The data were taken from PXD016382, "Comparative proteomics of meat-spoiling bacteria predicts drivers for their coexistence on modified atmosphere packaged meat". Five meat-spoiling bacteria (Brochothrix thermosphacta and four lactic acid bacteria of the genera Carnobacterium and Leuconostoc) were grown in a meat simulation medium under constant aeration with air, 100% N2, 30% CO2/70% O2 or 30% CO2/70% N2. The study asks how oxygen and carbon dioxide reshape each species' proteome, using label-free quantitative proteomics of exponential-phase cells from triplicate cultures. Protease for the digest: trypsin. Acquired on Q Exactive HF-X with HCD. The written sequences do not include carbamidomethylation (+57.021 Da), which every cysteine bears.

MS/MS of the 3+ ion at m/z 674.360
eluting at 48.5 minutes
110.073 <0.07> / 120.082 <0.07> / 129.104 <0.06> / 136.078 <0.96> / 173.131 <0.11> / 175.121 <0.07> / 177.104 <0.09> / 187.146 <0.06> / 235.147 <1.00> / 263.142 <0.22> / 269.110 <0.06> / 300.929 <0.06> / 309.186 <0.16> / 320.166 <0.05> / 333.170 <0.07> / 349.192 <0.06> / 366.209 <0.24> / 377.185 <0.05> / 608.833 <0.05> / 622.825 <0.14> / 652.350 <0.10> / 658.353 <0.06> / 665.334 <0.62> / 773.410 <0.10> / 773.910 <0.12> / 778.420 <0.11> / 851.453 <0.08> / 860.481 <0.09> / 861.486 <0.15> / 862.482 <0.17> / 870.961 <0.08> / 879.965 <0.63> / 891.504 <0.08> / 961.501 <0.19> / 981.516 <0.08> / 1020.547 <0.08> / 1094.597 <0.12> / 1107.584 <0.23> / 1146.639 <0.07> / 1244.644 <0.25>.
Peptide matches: {"VYGGVSTIHSELIPYTER": "99%"}
Chemical formula: C91H141N23O29
Theoretical neutral mass: 2020.0266 Da
Cleavages seen: 12 of 17
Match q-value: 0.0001
Measured neutral mass: 2020.058 Da
Order not fixed by the main ion series: S6-I8, P14-E17
Peak labels: immonium H 110.073; immonium Y 136.078; y1 175.121; a2 235.147; b2 263.142; b3 320.166; y5^2 333.170; a4 349.192; b4 377.185; y10^2 622.825; y5 665.334; y13^2 773.410; y13^2+i 773.910; y6 778.420; y15^2 851.453; y16-H2O^2 870.961; y16^2 879.965; y7 891.504; y17^2 961.501; y8 1020.547; y9 1107.584; y10 1244.644